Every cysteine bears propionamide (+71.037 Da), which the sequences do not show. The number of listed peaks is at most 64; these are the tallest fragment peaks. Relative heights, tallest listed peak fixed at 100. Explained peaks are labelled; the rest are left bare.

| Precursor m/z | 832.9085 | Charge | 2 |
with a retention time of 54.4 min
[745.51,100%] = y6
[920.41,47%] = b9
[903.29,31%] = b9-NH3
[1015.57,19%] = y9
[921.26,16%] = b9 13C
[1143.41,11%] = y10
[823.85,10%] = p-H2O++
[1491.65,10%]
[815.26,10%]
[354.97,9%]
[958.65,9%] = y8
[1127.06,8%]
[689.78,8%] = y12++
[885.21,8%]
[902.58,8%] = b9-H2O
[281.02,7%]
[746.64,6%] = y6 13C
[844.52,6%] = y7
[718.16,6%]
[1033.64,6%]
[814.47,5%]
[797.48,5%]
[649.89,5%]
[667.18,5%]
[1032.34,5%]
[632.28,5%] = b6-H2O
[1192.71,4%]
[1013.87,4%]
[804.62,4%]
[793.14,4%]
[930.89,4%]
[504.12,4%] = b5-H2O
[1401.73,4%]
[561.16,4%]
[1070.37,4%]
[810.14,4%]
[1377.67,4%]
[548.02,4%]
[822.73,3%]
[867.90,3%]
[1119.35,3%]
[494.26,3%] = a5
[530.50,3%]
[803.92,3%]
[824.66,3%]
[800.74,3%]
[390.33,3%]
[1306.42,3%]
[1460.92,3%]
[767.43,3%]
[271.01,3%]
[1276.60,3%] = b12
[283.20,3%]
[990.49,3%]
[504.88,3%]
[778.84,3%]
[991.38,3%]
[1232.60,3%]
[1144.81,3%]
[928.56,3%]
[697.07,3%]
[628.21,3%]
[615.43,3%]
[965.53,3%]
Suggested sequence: TEGYAQGNVPMQTLR - almost certain
Modified residues: none | Elemental formula: C70H113N21O24S | Matched intensity: 59% | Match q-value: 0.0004 | Organism: Eubacterium maltosivorans | Measured neutral mass: 1663.802 Da | Stretches of unproven order: T1-G3, Y4-A5, P10-Q12, T13-R15

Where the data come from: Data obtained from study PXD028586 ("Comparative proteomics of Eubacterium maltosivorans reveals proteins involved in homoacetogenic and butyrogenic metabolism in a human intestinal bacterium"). The sample was obtained from Eubacterium maltosivorans. Conditions of this sample: material: cells; time: late exponential phase. The protease here was trypsin. Fragment spectra were generated by CID and measured on LTQ Orbitrap. MS2 resolution: low (0.5 m/z tolerance).